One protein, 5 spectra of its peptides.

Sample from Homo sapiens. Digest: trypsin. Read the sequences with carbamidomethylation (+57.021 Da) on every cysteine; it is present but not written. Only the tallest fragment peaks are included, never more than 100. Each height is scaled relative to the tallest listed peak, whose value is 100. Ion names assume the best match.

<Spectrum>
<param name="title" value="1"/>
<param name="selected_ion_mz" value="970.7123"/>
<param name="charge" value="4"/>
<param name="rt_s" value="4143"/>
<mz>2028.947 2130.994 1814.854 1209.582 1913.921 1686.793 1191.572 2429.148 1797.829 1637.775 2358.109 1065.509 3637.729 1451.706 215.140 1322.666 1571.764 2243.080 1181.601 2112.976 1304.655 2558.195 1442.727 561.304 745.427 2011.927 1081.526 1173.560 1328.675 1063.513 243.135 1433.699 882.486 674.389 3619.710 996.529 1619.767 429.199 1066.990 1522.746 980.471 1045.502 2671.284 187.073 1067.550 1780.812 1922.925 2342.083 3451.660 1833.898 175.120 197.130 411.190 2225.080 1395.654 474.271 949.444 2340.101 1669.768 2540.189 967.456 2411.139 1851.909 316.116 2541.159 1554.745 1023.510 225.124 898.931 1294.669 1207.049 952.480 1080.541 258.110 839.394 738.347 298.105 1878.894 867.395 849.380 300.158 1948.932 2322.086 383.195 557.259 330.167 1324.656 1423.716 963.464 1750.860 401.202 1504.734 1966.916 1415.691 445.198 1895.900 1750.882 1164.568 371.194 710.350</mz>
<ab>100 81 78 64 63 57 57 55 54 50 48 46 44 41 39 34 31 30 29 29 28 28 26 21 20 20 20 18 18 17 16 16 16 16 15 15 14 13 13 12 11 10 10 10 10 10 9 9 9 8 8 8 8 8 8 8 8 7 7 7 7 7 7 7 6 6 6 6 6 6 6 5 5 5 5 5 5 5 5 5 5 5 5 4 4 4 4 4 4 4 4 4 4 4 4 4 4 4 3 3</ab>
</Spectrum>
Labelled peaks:
  175.120 y1 +R
  474.271 y4 +GLE
  561.304 y5 +S
  674.389 y6 +L
  745.427 y7 +A
  882.486 y8 +H
  996.529 y9 +N
  1181.601 y11 +NA
  1328.675 y12 +F
  1442.727 y13 +N
  1571.764 y14 +E
  1686.793 y15 +D
  1814.854 y16 +Q
  1913.921 y17 +V
  2028.947 y18 +D
  1065.509 y19²⁺ +T
  2243.080 y20 +L
  2358.109 y21 +D
  2429.148 y22 +A
  2558.195 y23 +E
  2671.284 y24 +L
  967.456 y26³⁺ +TQ
  3451.660 y31
  3637.729 y33 +GE
  243.135 b2 +EI
  300.158 b3 +G
  429.199 b4 +E
  867.395 b8
  980.471 b9 +L
  1081.526 b10 +T
  1209.582 b11 +Q
  1322.666 b12 +L
  1451.706 b13 +E
  1522.746 b14 +A
  1637.775 b15 +D
  1750.860 b16 +L
  1851.909 b17 +T
  1966.916 b18 +D
  1554.745 y14-NH3
  1669.768 y15-NH3
  1797.829 y16-NH3
  898.931 y16-H2O²⁺
  1895.900 y17-H2O
  2011.927 y18-NH3
  2112.976 y19-NH3
  2225.080 y20-H2O
  2340.101 y21-H2O
  2411.139 y22-H2O
  2540.189 y23-H2O
  2541.159 y23-NH3
  3619.710 y33-H2O
  225.124 b2-H2O
  411.190 b4-H2O
  849.380 b8-H2O
  1063.513 b10-H2O
  1191.572 b11-H2O
  1304.655 b12-H2O
  1433.699 b13-H2O
  1504.734 b14-H2O
  1619.767 b15-H2O
  1833.898 b17-H2O
  1948.932 b18-H2O
  215.140 a2
  401.202 a4
  839.394 a8
  952.480 a9
  1294.669 a12
  1423.716 a13
  187.073 int(GE)
  258.110 int(GEA)
  298.105 int(EAD-H2O)
  316.116 int(EAD)
  330.167 int(DLT)
  371.194 int(QLE)
  445.198 int(DLTD)
Shortlist:
#1 EIGEATEHLTQLEADLTDVQDENFNANHALSGLER | secure

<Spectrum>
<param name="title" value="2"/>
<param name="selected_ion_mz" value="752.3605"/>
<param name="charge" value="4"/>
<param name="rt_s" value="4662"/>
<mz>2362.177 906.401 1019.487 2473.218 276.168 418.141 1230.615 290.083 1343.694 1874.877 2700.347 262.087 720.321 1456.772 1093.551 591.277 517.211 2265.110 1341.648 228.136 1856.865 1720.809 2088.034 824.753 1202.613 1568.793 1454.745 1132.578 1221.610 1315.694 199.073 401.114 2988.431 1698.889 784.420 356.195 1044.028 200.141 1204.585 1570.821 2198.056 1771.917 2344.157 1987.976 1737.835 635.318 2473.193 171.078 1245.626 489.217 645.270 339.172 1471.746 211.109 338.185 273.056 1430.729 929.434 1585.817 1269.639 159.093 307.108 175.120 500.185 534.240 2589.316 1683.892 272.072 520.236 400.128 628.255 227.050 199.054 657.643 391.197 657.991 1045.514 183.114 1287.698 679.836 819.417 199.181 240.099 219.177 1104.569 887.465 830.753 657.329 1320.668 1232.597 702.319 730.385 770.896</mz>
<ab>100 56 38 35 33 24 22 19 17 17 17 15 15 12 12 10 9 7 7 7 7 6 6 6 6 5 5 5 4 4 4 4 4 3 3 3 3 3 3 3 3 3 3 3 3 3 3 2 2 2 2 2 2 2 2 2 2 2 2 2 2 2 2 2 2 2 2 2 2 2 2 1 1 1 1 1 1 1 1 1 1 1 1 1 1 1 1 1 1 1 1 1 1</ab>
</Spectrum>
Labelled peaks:
  175.120 y1 +R
  276.168 y2 +T
  391.197 y3 +D
  520.236 y4 +E
  591.277 y5 +A
  720.321 y6 +E
  906.401 y7 +W
  1019.487 y8 +I
  1132.578 y9 +L
  1269.639 y10 +H
  635.318 y10²⁺
  2265.110 y18
  2362.177 y19 +P
  1245.626 y20²⁺ +Q
  830.753 y20³⁺
  2589.316 y21 +V
  290.083 b2 +CE
  418.141 b3 +Q
  517.211 b4 +V
  645.270 b5 +Q
  1874.877 b15
  1987.976 b16 +L
  2344.157 y19-H2O
  2473.193 y20-NH3
  2700.347 y22-NH3
  272.072 b2-H2O
  400.128 b3-H2O
  401.114 b3-NH3
  500.185 b4-NH3
  1856.865 b15-H2O
  929.434 b15-NH3²⁺
  262.087 a2
  489.217 a4
  200.141 int(QV-CO)
  228.136 int(QV)
  356.195 int(QVQ)
  159.093 immonium W
Shortlist:
#1 CEQVQPGYFRPFLDHLIWEAEDTR | secure

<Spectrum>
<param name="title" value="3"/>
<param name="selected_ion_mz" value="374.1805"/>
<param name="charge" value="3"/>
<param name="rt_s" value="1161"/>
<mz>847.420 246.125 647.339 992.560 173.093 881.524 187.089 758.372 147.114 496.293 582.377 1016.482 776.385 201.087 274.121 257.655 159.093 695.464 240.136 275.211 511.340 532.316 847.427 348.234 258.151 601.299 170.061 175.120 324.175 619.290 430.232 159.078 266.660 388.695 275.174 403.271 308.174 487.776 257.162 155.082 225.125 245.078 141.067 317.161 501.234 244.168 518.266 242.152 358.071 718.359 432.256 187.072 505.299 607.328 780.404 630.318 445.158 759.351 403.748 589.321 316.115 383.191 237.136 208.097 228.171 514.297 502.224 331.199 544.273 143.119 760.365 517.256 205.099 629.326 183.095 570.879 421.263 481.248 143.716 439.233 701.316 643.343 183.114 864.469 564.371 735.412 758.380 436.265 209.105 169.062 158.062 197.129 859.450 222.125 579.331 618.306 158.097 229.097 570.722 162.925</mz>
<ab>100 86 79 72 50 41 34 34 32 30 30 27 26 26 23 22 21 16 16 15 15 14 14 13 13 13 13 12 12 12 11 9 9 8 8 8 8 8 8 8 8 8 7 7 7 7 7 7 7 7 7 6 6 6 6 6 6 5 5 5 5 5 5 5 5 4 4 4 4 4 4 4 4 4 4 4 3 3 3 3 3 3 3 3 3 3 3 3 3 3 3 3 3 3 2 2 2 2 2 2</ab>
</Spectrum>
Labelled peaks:
  147.114 y1 +K
  275.174 y2 +Q
  403.271 y3 +K
  532.316 y4 +E
  266.660 y4²⁺
  647.339 y5 +D
  324.175 y5²⁺
  776.385 y6 +E
  388.695 y6²⁺
  847.420 y7 +A
  517.256 y8²⁺ +W
  274.121 b2 +SW
  257.162 y2-H2O
  258.151 y2-NH3
  514.297 y4-H2O
  257.655 y4-H2O²⁺
  629.326 y5-H2O
  630.318 y5-NH3
  758.372 y6-H2O
  759.351 y6-NH3
  1016.482 y8-NH3
  246.125 a2
  317.161 a3
  173.093 int(AE-CO)
  201.087 int(AE)
  245.078 int(ED)
  316.115 int(AED)
  445.158 int(AEDE)
  501.234 int(DEKQ)
  159.093 immonium W
Shortlist:
#1 SWAEDEKQK | secure
Probable second peptide in the scan: LQGEIAHVKK, 3+, precursor 374.89. Ions: b2 242.152, y2 275.211, y4 511.340, y5 582.377, y6 695.464, y8 881.524

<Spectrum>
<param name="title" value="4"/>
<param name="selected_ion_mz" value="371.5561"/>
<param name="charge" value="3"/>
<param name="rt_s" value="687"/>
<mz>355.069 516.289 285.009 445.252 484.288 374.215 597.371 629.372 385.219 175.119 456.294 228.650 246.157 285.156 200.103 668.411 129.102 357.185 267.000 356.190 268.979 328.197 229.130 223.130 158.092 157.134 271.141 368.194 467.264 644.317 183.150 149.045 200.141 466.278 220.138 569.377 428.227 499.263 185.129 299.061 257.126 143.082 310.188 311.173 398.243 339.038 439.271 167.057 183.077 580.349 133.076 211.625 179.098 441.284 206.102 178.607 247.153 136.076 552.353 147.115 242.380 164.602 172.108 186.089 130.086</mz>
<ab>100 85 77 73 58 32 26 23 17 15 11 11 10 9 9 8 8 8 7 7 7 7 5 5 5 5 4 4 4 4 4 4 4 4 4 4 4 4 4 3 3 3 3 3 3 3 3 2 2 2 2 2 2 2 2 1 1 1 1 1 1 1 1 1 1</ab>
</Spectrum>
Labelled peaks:
  175.119 y1 +R
  246.157 y2 +A
  374.215 y3 +Q
  445.252 y4 +A
  223.130 y4²⁺
  516.289 y5 +A
  629.372 y6 +L
  200.141 b2 +KA
  328.197 b3 +Q
  164.602 b3²⁺
  385.219 b4 +G
  484.288 b5 +V
  597.371 b6 +L
  668.411 b7 +A
  158.092 y1-NH3
  229.130 y2-NH3
  357.185 y3-NH3
  179.098 y3-NH3²⁺
  428.227 y4-NH3
  499.263 y5-NH3
  310.188 b3-H2O
  311.173 b3-NH3
  368.194 b4-NH3
  466.278 b5-H2O
  467.264 b5-NH3
  580.349 b6-NH3
  456.294 a5
  569.377 a6
  143.082 int(AA)
  157.134 int(LA-CO)
  172.108 int(AQ-CO)
  185.129 int(LA)
  186.089 int(QG)
  200.103 int(AQ)
  257.126 int(AQG)
  271.141 int(AAQ)
  285.156 int(QGV)
  356.190 int(AQGV)
  398.243 int(QGVL)
Shortlist:
#1 KAQGVLAAQAR | secure

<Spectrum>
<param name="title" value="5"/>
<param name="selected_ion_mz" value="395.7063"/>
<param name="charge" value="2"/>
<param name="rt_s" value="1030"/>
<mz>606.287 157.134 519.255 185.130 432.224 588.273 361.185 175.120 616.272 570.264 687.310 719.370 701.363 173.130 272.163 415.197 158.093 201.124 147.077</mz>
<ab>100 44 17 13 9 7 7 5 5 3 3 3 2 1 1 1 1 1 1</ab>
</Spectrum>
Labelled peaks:
  175.120 y1 +R
  361.185 y3 +GE
  432.224 y4 +A
  519.255 y5 +S
  606.287 y6 +S
  719.370 y7 +L
  185.130 b2 +AL
  272.163 b3 +S
  158.093 y1-NH3
  415.197 y4-NH3
  588.273 y6-H2O
  701.363 y7-H2O
  157.134 a2
  173.130 int(LS-CO)
  201.124 int(LS)
Shortlist:
#1 ALSSAGER | secure

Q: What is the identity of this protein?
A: Laminin subunit beta-2 (LAMB2, P55268).